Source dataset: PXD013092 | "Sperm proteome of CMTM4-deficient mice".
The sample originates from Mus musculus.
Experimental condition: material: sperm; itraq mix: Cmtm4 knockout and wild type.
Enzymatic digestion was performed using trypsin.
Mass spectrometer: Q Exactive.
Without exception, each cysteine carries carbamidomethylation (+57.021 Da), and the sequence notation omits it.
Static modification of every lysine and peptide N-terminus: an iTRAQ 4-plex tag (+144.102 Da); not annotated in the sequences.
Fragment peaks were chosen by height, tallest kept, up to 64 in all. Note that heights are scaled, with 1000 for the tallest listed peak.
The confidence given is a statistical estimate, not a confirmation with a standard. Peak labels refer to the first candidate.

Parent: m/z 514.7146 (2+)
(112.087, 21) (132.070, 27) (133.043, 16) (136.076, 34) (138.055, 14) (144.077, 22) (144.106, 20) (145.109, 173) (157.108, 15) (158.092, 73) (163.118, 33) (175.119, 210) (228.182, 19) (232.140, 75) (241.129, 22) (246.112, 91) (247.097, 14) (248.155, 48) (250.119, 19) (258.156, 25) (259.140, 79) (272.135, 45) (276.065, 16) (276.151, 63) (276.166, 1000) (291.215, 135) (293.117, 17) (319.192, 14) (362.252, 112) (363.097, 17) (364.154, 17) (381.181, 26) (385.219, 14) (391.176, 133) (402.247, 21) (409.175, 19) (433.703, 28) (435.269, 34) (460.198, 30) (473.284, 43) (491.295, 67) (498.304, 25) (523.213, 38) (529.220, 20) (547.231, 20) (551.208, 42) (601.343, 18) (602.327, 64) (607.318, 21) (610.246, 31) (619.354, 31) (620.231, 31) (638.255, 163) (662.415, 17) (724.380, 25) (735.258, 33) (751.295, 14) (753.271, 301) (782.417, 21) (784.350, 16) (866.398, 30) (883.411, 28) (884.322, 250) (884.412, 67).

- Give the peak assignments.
  y1 (175.119) | y2 (276.166) | y5 (638.255) | b1 (276.151) | b2 (391.176) | b3 (551.208) | b5 (753.271) | y1-H2O (157.108) | y1-NH3 (158.092) | y2-H2O (258.156) | y2-NH3 (259.140) | b4-H2O (620.231) | b5-H2O (735.258) | a1 (248.155) | a3 (523.213) | int. DC (276.065) | int. DCS (363.097) | immonium R-NH3 (112.087) | immonium C(cam) (133.043) | cleaved tag (145.109)

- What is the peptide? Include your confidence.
  MDCSDTR
Probability correct: 0.99

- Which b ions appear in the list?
  b1, b2, b3 and b5.

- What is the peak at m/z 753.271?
  The annotation at m/z 753.271 is b5, which stands for the first 5 residues (MDCSD), charge 1+.

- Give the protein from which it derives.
  Leucine rich repeat containing 37A (Lrrc37a, B1AWG4), residues 3098 to 3104.

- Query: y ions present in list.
  y1, y2 and y5.